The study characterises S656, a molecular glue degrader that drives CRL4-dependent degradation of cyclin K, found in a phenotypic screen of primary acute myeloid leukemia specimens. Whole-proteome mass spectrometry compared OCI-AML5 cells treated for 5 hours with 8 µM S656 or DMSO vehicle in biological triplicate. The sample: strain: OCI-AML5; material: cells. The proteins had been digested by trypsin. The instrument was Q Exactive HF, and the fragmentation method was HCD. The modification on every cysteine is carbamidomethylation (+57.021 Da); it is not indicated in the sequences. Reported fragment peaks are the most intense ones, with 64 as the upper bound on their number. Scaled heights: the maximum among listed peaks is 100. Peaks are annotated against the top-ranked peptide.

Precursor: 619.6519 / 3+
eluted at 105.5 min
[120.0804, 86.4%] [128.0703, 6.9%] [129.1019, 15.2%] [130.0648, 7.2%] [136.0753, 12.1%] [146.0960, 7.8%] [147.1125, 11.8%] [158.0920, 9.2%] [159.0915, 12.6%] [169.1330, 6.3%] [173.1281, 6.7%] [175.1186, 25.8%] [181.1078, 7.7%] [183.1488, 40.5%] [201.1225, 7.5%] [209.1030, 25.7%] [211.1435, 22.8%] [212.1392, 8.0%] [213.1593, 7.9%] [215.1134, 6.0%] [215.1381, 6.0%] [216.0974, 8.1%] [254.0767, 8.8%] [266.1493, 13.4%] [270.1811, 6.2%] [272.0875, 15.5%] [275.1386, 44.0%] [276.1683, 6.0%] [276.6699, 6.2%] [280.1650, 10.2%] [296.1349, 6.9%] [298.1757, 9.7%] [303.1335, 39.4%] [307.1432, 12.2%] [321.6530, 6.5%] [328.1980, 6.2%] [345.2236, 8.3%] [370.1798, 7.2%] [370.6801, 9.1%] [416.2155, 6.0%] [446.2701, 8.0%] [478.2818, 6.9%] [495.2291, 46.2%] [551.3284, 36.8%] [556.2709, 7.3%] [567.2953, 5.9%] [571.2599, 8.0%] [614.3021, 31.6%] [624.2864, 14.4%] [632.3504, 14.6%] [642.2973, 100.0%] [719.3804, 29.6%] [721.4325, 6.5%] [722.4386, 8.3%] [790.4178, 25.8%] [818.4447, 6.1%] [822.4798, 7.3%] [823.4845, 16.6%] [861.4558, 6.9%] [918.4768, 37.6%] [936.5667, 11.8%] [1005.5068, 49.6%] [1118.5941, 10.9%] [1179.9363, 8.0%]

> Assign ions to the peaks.
175.12 y1, 345.22 y3, 446.27 y4, 632.35 y5, 719.38 y6, 790.42 y7, 861.46 y8, 918.48 y9, 1005.51 y10, 1118.59 y11, 209.10 b2, 296.13 b3, 495.23 b6, 642.30 b7, 321.65 b7++, 370.18 b8++, 158.09 y1-NH3, 215.11 y2-NH3, 328.20 y3-NH3, 624.29 b7-H2O, 181.11 a2, 614.30 a7, 173.13 int LS-CO, 183.15 int PL-CO, 201.12 int LS, 211.14 int PL, 215.14 int TL, 216.10 int SGA, 280.17 int PLS-H2O, 298.18 int PLS, 120.08 immonium F, 159.09 immonium W

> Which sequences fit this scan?
1. HASAAGFPLSGAASWTLGR | 99%

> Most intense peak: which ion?
m/z 642.2973 corresponds to b7, i.e. the first 7 residues (HASAAGF), charge 1+.

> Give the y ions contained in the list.
y1, y3, y4, y5, y6, y7, y8, y9, y10 and y11.